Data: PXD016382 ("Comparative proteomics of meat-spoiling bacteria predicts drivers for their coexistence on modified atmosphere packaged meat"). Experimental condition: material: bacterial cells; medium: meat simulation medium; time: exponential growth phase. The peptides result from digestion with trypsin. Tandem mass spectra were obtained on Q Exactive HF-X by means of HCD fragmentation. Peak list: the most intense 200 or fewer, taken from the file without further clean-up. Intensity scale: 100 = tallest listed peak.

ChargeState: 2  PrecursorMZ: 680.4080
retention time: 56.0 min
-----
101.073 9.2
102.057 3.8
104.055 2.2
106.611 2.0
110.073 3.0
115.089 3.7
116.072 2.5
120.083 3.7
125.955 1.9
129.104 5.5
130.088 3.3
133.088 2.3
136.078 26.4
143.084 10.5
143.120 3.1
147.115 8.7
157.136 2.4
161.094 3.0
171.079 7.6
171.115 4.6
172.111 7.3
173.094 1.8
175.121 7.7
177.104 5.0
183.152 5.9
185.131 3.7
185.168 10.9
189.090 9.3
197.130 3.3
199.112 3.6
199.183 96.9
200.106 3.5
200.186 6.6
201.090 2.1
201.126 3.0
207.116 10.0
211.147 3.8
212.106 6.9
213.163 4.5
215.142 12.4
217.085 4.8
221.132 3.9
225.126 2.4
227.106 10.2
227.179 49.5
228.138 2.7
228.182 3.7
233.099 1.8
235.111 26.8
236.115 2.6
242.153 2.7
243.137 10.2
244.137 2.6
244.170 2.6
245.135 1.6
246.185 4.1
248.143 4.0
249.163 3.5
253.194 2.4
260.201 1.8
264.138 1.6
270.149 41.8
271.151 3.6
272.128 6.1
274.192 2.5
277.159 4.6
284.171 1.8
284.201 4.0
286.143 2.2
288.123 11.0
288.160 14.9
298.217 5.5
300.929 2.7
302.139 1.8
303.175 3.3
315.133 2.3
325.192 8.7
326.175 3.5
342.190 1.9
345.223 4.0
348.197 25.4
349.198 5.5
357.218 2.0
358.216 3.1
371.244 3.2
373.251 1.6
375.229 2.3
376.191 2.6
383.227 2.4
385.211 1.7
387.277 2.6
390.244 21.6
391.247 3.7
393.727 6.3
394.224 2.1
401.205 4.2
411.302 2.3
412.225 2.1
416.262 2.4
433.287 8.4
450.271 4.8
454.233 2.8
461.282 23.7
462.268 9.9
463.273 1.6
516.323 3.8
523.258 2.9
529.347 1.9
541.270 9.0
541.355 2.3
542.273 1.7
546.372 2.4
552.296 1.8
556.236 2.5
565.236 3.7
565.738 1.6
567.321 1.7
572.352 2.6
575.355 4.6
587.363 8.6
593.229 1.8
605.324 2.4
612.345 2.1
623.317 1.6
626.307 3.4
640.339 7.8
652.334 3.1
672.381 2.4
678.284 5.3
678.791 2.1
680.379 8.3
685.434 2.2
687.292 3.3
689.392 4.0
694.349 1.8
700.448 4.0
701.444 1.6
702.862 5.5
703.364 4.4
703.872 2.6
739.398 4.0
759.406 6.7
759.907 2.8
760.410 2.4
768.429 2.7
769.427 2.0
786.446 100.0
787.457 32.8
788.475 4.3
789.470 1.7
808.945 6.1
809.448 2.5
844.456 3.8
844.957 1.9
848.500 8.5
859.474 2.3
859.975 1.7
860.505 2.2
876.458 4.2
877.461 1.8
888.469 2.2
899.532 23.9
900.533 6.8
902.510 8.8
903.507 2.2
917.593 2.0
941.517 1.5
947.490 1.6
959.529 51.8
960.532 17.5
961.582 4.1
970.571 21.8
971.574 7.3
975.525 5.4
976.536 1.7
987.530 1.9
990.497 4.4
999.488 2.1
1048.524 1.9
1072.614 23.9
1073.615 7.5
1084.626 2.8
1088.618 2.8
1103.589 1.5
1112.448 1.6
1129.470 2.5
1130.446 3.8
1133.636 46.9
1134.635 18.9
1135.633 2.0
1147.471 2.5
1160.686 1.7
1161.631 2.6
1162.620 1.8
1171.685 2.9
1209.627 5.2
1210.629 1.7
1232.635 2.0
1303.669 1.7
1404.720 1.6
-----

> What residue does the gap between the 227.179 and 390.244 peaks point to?
Difference 163.065, in line with tyrosine (Y) (residue mass 163.063).

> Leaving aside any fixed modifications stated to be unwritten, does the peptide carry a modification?
No.

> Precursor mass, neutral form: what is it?
1358.801 Da; that is (m/z − 1.00728) times 2.

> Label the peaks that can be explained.
- 147.12: y1 +K
- 246.19: y2 +V
- 375.23: y3 +E
- 689.39: y6 +NLS
- 786.45: y7 +P
- 393.73: y7++
- 899.53: y8 +L
- 450.27: y8++
- 970.57: y9 +A
- 1133.64: y10 +Y
- 567.32: y10++
- 227.18: b2 +LI
- 390.24: b3 +Y
- 461.28: b4 +A
- 129.10: y1-H2O
- 130.09: y1-NH3
- 357.22: y3-H2O
- 385.21: y7-NH3++
- 199.18: a2
- 433.29: a4
- 157.14: AL-CO internal
- 183.15: LP-CO internal
- 185.13: AL internal
- 201.13: LS internal
- 207.12: YA-CO internal
- 211.15: LP internal
- 212.11: PN internal
- 228.14: NL internal
- 235.11: YA internal
- 249.16: IY-CO internal
- 277.16: IY internal
- 325.19: LPN internal
- 348.20: IYA internal
- 412.23: PNLS internal
- 541.27: PNLSE internal
- 640.34: PNLSEV internal
- 102.06: Imm-E
- 136.08: Imm-Y
- 200.19: a2 isotope
- 228.18: b2 isotope
- 236.12: YA internal isotope
- 349.20: IYA internal isotope
- 391.25: b3 isotope
- 542.27: PNLSE internal isotope
- 787.46: y7 isotope
- 900.53: y8 isotope
- 971.57: y9 isotope
- 1134.64: y10 isotope
- 1135.63: y10 2nd isotope

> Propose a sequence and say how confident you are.
LIYALPNLSEVK - 99%
Looks chimeric with: TDALIYLTINPK (2+, m/z 681.40): b2 217.09, y2 244.17, b3 288.12, y3 358.22, y5 572.35, y6 685.43, y7 848.50, y8 961.58